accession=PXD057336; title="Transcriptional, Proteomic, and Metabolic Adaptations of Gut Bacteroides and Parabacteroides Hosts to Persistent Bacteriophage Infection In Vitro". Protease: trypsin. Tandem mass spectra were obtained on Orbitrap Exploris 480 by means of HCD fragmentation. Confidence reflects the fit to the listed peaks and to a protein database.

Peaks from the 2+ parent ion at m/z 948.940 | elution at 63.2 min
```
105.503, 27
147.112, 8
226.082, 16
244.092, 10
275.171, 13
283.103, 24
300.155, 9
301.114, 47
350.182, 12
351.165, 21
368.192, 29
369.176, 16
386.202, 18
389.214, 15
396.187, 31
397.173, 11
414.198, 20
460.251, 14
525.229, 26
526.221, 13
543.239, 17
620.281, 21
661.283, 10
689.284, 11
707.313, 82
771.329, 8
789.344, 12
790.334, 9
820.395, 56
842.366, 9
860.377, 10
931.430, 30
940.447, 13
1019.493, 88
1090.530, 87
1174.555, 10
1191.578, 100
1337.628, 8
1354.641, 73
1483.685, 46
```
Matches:
1. ENGLEYTAAQISC[+57.0215]ANGAK 99%
PTMs: carbamidomethylation on C13; Bonds covered: 14 of 17; Order not shown by the fragments: E1-N2, A9-Q10, G16-A17
Fragment ions: 147.112 y(1), 226.082 b(2)-H2O, 244.092 b(2), 275.171 y(3), 283.103 b(3)-H2O, 300.155 internal-GLE, 301.114 b(3), 386.202 a(4), 389.214 y(4), 396.187 b(4)-H2O, 397.173 b(4)-NH3, 414.198 b(4), 460.251 y(5), 525.229 b(5)-H2O, 543.239 b(5), 620.281 y(6), 707.313 y(7), 789.344 b(7)-H2O, 820.395 y(8), 860.377 b(8)-H2O, 1019.493 y(10), 1090.530 y(11), 1174.555 y(12)-NH3, 1191.578 y(12), 1354.641 y(13), 1483.685 y(14)